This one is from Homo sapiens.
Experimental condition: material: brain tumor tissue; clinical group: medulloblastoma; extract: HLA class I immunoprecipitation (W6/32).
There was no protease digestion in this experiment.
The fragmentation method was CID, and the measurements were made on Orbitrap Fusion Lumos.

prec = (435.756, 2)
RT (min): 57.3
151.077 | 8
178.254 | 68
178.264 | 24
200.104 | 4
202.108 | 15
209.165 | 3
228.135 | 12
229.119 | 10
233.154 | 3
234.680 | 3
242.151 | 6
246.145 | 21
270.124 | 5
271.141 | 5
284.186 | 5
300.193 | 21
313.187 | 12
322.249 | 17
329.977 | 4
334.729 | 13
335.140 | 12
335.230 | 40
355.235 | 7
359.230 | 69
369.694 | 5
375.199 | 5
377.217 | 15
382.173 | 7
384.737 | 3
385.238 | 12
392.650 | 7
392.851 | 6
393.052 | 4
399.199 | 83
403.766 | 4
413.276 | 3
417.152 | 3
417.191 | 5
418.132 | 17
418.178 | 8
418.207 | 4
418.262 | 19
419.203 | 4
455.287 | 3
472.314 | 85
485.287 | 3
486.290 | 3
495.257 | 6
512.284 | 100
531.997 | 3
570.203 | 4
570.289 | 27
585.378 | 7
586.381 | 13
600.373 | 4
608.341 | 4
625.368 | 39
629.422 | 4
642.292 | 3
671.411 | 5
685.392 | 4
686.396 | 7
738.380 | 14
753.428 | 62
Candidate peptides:
#1 QAAQLLQV (75%)
#2 AQAGALLQV (15%)
Another sequence also explains some of the peaks.
Ions assigned (top candidate):
151.077 | 8 [none]
178.254 | 68 [none]
178.264 | 24 [none]
200.104 | 4 [b2]
202.108 | 15 [none]
209.165 | 3 [none]
228.135 | 12 [y2-H2O]
229.119 | 10 [y2-NH3]
233.154 | 3 [none]
234.680 | 3 [none]
242.151 | 6 [int QL]
246.145 | 21 [y2]
270.124 | 5 [none]
271.141 | 5 [b3]
284.186 | 5 [none]
300.193 | 21 [none]
313.187 | 12 [int AQL]
322.249 | 17 [none]
329.977 | 4 [none]
334.729 | 13 [none]
335.140 | 12 [none]
335.230 | 40 [none]
355.235 | 7 [int QLL]
359.230 | 69 [y3]
369.694 | 5 [none]
375.199 | 5 [none]
377.217 | 15 [none]
382.173 | 7 [b4-NH3]
384.737 | 3 [none]
385.238 | 12 [none]
392.650 | 7 [none]
392.851 | 6 [none]
393.052 | 4 [none]
399.199 | 83 [b4]
403.766 | 4 [none]
413.276 | 3 [none]
417.152 | 3 [none]
417.191 | 5 [none]
418.132 | 17 [none]
418.178 | 8 [none]
418.207 | 4 [none]
418.262 | 19 [none]
419.203 | 4 [none]
455.287 | 3 [y4-NH3]
472.314 | 85 [y4]
485.287 | 3 [none]
486.290 | 3 [none]
495.257 | 6 [b5-NH3]
512.284 | 100 [b5]
531.997 | 3 [none]
570.203 | 4 [none]
570.289 | 27 [none]
585.378 | 7 [none]
586.381 | 13 [none]
600.373 | 4 [y5]
608.341 | 4 [b6-NH3]
625.368 | 39 [b6]
629.422 | 4 [none]
642.292 | 3 [none]
671.411 | 5 [y6]
685.392 | 4 [none]
686.396 | 7 [none]
738.380 | 14 [none]
753.428 | 62 [b7]